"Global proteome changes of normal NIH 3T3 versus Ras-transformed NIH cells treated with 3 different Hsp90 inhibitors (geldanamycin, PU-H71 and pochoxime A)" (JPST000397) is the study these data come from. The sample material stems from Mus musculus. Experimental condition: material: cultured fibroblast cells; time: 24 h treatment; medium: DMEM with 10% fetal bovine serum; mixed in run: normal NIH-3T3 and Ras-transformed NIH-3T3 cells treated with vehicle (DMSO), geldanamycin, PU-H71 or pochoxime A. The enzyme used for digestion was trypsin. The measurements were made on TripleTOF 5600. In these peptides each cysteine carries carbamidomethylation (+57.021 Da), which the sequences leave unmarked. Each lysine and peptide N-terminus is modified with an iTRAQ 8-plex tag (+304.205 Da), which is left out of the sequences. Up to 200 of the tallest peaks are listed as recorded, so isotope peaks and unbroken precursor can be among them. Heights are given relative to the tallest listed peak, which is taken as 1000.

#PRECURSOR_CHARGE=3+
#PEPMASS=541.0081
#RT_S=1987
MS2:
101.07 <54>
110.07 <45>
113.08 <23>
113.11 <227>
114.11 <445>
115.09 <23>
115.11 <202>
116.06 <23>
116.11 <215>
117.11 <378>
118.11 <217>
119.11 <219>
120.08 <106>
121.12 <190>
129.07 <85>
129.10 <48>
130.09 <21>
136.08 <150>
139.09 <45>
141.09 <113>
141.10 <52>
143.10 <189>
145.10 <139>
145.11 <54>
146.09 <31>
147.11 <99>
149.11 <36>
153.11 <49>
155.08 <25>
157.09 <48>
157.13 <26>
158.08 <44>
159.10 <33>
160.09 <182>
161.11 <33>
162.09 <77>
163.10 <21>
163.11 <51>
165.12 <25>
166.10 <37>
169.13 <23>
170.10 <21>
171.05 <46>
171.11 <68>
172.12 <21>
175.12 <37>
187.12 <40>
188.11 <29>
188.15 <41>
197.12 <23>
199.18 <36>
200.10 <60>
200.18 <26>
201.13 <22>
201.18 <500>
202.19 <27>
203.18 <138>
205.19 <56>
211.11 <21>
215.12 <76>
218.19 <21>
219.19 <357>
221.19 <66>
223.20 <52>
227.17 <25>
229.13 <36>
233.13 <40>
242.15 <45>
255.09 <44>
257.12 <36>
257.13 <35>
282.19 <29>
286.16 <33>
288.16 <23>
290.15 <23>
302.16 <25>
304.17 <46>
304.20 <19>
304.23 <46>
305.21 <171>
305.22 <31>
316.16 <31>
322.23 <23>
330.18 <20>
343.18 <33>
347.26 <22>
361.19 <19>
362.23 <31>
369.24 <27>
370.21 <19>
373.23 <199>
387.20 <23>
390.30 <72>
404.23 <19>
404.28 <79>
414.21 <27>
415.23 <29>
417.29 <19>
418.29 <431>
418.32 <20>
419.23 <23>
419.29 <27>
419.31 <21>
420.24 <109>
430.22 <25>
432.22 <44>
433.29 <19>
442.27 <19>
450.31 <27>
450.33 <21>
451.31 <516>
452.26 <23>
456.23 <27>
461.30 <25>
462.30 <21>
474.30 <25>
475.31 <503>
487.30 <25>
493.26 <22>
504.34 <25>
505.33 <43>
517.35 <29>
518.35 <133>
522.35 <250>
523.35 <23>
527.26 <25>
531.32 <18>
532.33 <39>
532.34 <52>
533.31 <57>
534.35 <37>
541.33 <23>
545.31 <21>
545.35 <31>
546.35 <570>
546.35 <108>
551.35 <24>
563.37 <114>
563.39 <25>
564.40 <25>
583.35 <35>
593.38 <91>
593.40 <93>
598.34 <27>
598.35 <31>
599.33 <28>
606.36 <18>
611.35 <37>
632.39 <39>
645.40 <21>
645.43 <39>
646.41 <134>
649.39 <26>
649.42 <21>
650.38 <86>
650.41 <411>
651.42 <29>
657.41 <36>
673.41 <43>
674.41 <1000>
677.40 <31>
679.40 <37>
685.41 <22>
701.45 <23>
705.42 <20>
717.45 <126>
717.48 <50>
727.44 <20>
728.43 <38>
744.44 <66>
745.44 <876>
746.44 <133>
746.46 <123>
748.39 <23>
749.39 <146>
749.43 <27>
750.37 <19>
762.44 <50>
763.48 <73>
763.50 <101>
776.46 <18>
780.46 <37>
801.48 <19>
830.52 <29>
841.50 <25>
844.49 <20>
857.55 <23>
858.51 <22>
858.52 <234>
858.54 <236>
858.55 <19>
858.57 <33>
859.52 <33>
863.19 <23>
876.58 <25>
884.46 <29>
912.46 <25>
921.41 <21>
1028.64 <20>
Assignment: LGAQALLGAAK
Confidence in the match: 0.99
Lower-ranked matches: none in contention
Formula: C59[13C]14H129N19[15N]2O19
Calculated mass: 1620.0184 Da
Error: -9.8 ppm
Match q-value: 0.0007
Observed mass: 1620.002 Da
Order not shown by the fragments: none
Peak annotations: 113.11 is reporter ion, 114.11 is reporter ion, 115.11 is reporter ion, 116.11 is reporter ion, 117.11 is reporter ion, 118.11 is reporter ion, 119.11 is reporter ion, 121.12 is reporter ion, 200.10 is int. AQ, 227.17 is int. LL, 242.15 is int. LGA, 305.21 is whole tag, 390.30 is a1+, 418.29 is b1+, 419.29 is b1+ M+1, 451.31 is y1+, 474.30 is y7++, 475.31 is b2+, 504.34 is y2-H2O+, 505.33 is y2-NH3+, 518.35 is a3+, 522.35 is y2+, 523.35 is y2+ M+1, 546.35 is b3+, 593.40 is y3+, 632.39 is y4-H2O+, 650.41 is y4+, 674.41 is b4+, 717.45 is a5+, 727.44 is b5-H2O+, 728.43 is b5-NH3+, 745.44 is b5+, 746.46 is y5-NH3+, 763.50 is y5+, 841.50 is b6-NH3+, 858.54 is b6+, 876.58 is y6+, 1028.64 is b8+